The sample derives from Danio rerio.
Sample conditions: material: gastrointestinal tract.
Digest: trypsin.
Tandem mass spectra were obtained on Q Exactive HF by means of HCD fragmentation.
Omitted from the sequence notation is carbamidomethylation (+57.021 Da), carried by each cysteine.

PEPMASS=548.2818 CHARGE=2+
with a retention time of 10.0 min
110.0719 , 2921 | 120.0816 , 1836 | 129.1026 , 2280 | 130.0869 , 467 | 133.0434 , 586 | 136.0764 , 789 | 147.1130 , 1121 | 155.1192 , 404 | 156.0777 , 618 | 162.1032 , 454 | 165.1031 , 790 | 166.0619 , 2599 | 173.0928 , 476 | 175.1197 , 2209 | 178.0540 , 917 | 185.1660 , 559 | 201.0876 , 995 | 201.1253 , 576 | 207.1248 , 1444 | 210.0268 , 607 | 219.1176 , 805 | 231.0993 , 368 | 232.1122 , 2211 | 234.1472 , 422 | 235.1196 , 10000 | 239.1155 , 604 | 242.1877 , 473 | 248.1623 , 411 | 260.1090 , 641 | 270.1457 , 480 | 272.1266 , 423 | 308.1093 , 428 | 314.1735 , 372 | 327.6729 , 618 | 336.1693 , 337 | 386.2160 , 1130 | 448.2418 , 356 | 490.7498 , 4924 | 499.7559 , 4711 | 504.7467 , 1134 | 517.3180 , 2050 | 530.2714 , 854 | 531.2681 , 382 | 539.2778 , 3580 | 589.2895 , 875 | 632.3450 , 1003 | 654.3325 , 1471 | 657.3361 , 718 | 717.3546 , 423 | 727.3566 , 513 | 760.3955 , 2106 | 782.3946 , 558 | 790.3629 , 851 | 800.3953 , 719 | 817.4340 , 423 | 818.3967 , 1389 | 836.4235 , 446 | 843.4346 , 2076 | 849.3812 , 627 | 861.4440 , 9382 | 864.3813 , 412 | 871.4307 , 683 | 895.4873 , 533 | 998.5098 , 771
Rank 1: PHTQDLQTR
Chance of being right: 0.99
Mods: none
Elemental formula: C45H74N16O16
Calculated monoisotopic mass: 1094.5469 Da
Precursor error: +2.0 ppm
Intensity explained: 57%
Bonds covered: 6 of 8
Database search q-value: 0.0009
Protein's organism: Danio rerio
Peptide ends: one end was not made by the enzyme
Order not shown by the fragments: L6-T8
What each peak is: 110.0719 (imm H), 175.1197 (y1), 207.1248 (a2), 235.1196 (b2), 239.1155 (int(HT)), 336.1693 (b3), 386.2160 (y3-H2O), 490.7498 (y8-H2O++), 499.7559 (y8++), 517.3180 (y4), 539.2778 (precursor-H2O++), 632.3450 (y5), 760.3955 (y6), 843.4346 (y7-H2O), 861.4440 (y7), 998.5098 (y8)